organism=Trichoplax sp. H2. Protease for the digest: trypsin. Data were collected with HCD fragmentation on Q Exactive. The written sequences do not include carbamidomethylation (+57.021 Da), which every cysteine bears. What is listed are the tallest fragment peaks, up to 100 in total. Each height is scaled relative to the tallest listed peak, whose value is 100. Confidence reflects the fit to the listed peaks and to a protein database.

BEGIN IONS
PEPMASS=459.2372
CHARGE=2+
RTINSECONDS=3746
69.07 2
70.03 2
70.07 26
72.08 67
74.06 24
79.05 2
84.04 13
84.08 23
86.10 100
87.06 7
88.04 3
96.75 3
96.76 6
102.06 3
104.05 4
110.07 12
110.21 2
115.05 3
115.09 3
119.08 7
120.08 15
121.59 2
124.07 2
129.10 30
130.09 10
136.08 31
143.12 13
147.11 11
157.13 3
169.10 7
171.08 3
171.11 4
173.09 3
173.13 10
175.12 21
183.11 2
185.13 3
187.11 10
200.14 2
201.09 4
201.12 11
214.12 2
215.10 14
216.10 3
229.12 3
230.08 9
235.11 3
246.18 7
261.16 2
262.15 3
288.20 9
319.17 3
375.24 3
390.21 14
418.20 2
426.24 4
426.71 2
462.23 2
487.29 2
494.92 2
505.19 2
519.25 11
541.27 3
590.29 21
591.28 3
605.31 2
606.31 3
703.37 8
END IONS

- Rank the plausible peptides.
  * VDIAEAGSR, firm, 99%

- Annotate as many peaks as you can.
  86.10	imm. L/I
72.08	imm. V
175.12	y1
590.29	y6
390.21	y4
215.10	b2
84.04	imm. E-H2O
519.25	y5
201.12	internal DI-CO
187.11	a2
703.37	y7
201.09	internal AE
102.06	imm. E
157.13	internal IA-CO
185.13	internal IA
88.04	imm. D
173.09	internal AE-CO
216.10	internal AGS
319.17	y3
262.15	y2
229.12	internal DI

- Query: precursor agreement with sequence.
  The error is -1.7 ppm relative to the theoretical m/z of 459.2380.

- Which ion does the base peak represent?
  m/z 86.10 is labelled imm. L/I, which refers to the immonium ion of leucine or isoleucine.

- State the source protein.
  Uncharacterized protein (TRIADDRAFT_36926, B3RKH6, Trichoplax adhaerens), residues 202 to 210.